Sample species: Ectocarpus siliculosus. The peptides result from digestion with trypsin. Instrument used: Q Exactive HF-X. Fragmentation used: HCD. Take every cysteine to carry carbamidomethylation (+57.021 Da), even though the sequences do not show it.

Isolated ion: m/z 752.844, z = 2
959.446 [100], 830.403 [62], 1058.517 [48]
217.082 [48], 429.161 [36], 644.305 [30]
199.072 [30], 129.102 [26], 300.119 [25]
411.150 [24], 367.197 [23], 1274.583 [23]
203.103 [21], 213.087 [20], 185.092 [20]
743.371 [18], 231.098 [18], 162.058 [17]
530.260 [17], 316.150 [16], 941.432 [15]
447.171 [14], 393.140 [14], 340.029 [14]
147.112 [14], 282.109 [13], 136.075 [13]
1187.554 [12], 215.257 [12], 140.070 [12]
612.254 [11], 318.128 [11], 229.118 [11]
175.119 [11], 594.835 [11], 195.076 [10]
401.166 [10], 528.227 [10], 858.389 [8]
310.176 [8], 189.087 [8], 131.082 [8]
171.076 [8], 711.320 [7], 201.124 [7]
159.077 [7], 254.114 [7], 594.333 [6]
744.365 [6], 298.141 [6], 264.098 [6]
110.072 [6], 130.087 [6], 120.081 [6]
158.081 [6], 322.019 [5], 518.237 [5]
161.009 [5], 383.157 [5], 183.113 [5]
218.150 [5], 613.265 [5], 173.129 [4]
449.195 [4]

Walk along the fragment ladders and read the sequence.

Given a precursor m/z of 752.844 and a charge of 2+, the neutral mass equals 1503.673 Da.

y ladder from the C-terminus, baseline water + proton = 19.018:
y1 147.112: +128.094 = K
y2 310.176: +163.064 = Y
y3 367.197: +57.021 = G
y4 530.260: +163.063 = Y
y5 644.305: +114.045 = N
y6 743.371: +99.066 = V
y7 830.403: +87.032 = S
y8 959.446: +129.043 = E
y9 1058.517: +99.071 = V
y10 1187.554: +129.037 = E
y11 1274.583: +87.029 = S
From the last y ion to the intact peptide (MH+): 230.10 = possibly E + T, or M + V (order not shown)

b ladder, read from the N-terminal end, beginning with a proton (1.007):
b2 231.098: +230.091 = possibly E + T, or M + V (order not shown)
b3 318.128: +87.030 = S
b4 447.171: +129.043 = E

Partial sequence: <230.091>SEVESVNYGYK.

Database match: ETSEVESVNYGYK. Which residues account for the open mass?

230.091: ET, 230.090 by calculation
Whole peptide: calculated 1503.673 Da, measured 1503.673.

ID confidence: 99%
Fragment annotation:
m/z 147.112: y1
m/z 310.176: y2
m/z 367.197: y3
m/z 530.260: y4
m/z 644.305: y5
m/z 743.371: y6
m/z 830.403: y7
m/z 959.446: y8
m/z 1058.517: y9
m/z 1187.554: y10
m/z 1274.583: y11
m/z 231.098: b2
m/z 318.128: b3
m/z 447.171: b4
m/z 129.102: y1-H2O
m/z 130.087: y1-NH3
m/z 941.432: y8-H2O
m/z 213.087: b2-H2O
m/z 300.119: b3-H2O
m/z 429.161: b4-H2O
m/z 528.227: b5-H2O
m/z 203.103: a2
m/z 171.076: TS-H2O internal
m/z 189.087: TS internal
m/z 199.072: SE-H2O internal
m/z 201.124: EV-CO internal
m/z 217.082: SE internal
m/z 229.118: EV internal
m/z 298.141: SEV-H2O internal
m/z 316.150: SEV internal
m/z 136.075: imm Y